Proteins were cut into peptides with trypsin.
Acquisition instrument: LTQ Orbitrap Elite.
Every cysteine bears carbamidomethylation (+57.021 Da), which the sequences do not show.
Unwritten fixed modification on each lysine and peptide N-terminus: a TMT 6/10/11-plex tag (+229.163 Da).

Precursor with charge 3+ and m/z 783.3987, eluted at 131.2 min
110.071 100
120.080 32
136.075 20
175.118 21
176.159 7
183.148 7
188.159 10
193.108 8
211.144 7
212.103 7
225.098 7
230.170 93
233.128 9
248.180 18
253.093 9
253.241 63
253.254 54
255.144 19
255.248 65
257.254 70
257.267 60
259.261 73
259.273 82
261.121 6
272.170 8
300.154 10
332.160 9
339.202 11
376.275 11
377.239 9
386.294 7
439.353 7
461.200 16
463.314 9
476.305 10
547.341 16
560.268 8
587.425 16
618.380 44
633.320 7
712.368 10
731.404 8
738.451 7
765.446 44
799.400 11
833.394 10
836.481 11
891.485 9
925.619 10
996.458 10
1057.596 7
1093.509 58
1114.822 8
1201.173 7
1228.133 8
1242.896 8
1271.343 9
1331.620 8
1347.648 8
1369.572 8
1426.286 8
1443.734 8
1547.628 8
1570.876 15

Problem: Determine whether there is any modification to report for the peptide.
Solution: No modification to report.

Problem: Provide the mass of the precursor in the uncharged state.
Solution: 2347.174 Da, found by subtracting 1.00728 from the m/z and multiplying the difference by 3.

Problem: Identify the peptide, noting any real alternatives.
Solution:
#1 FVAAFAQANEGDVSPNTAGPR [very high]

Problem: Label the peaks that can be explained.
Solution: F immonium at 120.080, y1 at 175.118, whole tag at 230.170, y2-NH3 at 255.144, y2 at 272.170, b1 at 377.239, b2 at 476.305, b3 at 547.341, b4 at 618.380, y7 at 712.368, b5 at 765.446, y8 at 799.400, b6 at 836.481
Probably co-isolated: KPLQLSQDSDLDHTPYAEVMMPR, 4+, precursor 783.16. Ions: y5 at 633.320, y7 at 833.394, b4 at 925.619, y8 at 996.458, y9 at 1093.509, y11 at 1331.620, b10 at 1570.876